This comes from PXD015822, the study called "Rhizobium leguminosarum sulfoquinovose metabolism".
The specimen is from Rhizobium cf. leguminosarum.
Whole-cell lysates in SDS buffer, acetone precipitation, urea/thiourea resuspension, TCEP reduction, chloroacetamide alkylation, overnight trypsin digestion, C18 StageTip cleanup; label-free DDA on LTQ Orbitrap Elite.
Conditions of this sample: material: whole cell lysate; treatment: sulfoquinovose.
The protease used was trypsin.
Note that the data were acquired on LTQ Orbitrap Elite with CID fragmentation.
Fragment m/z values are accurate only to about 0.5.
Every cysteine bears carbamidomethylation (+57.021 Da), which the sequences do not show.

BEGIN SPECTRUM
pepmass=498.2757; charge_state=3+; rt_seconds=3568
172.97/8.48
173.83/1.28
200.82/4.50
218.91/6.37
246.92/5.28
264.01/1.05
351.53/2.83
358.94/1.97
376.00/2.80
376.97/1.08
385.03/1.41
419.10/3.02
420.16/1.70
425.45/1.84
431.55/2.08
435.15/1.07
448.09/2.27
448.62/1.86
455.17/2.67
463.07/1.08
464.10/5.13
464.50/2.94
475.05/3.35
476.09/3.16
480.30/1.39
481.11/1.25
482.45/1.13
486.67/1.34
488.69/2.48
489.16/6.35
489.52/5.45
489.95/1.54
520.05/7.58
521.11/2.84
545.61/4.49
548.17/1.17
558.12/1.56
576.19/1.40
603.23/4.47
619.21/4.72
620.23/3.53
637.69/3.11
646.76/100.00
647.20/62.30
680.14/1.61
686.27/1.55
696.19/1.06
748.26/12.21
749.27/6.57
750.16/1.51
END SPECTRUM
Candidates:
1. SISDYPKPGIIFR - 0.95
Precursor mass error: -2.2 ppm
Share of listed intensity explained: 35%
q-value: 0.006
Measured neutral mass: 1491.805 Da
Residues the ladder does not order: S1-I2, S3-R13
Labelled peaks: 172.97 [a2]; 646.76 [y11^2+]